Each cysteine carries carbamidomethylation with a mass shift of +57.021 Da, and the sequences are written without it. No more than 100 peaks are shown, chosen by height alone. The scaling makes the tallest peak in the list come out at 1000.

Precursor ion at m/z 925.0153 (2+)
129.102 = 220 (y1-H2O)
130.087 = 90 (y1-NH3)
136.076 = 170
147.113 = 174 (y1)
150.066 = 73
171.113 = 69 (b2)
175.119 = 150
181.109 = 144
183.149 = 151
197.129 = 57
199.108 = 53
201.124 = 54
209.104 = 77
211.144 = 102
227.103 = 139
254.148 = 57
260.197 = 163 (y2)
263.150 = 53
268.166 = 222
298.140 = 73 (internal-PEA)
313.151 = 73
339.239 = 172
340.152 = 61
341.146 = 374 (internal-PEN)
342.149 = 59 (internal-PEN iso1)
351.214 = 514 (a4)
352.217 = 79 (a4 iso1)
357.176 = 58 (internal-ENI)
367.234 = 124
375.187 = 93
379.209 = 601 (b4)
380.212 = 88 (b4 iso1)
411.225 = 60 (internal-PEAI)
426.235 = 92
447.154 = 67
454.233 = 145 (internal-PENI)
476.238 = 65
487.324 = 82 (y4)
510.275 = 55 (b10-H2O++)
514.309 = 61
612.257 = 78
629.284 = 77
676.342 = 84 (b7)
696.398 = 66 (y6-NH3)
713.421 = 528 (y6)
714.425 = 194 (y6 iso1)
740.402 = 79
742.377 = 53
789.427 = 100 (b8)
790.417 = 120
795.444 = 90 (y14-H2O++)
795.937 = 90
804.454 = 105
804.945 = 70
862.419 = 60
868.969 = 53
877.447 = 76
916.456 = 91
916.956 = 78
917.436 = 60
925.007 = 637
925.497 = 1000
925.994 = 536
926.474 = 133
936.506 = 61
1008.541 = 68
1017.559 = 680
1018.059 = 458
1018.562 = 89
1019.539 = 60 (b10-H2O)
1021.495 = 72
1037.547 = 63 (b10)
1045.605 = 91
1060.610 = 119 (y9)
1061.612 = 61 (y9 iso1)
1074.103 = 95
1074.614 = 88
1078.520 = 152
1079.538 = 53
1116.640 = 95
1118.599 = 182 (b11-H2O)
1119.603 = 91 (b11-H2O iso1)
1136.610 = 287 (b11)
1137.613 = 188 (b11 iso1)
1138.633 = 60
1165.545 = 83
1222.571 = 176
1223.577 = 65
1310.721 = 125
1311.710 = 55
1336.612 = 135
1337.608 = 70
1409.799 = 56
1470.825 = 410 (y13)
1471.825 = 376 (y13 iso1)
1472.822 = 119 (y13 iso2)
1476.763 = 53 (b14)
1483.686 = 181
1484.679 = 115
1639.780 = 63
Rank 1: GIAHPEAIFTVPENILK, 99%
Mods: none
Elemental formula: C86H137N21O24
Theoretical neutral mass: 1848.0145 Da
Mass error: +0.8 ppm
Intensity explained: 40%
Bond coverage: 10 of 16
Source protein: Beta-hydroxyacyl-ACP dehydratase (Esi_0309_0028, D7FWP0)
Species: Ectocarpus siliculosus
Precursor neutral mass: 1848.016 Da
Order not fixed by the main ion series: G1-I2, A3-H4, P5-A7, F9-T10, P12-E13

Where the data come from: Sample organism: Ectocarpus siliculosus. Proteins were cut into peptides with trypsin. For these measurements the instrument was Q Exactive HF-X and fragmentation was done by HCD.